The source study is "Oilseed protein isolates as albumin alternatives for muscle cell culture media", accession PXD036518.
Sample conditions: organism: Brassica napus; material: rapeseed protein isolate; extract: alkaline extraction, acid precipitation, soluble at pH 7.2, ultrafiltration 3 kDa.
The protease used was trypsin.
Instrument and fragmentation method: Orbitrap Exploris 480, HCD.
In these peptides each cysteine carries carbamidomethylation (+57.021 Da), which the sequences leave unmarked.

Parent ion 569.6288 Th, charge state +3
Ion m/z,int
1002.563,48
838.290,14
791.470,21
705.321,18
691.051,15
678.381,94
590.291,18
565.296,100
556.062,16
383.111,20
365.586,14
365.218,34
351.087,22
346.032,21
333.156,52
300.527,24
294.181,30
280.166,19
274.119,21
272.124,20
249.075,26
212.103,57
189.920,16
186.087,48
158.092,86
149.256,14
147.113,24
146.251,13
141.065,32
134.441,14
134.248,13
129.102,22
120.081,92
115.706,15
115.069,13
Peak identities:
147.113  y1 +K
294.181  y2 +F
365.218  y3 +A
565.296  y5 +AE
678.381  y6 +I
791.470  y7 +I
1002.563  y9 +PN
186.087  b2 +NA
333.156  b3 +F
590.291  b6 +SGI
705.321  b7 +D
129.102  y1-H2O
158.092  a2
212.103  int PN
272.124  int AEA
120.081  immonium F
Top hit: NAFSGIDPNIIAEAFK
Est. probability: 99%
Modifications: none
Calculated monoisotopic mass: 1705.8675 Da
Error: -1.7 ppm
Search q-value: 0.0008
Taxon: Brassica napus
Stretches of unproven order: N1-A2, S4-I6, P8-N9, A12-E13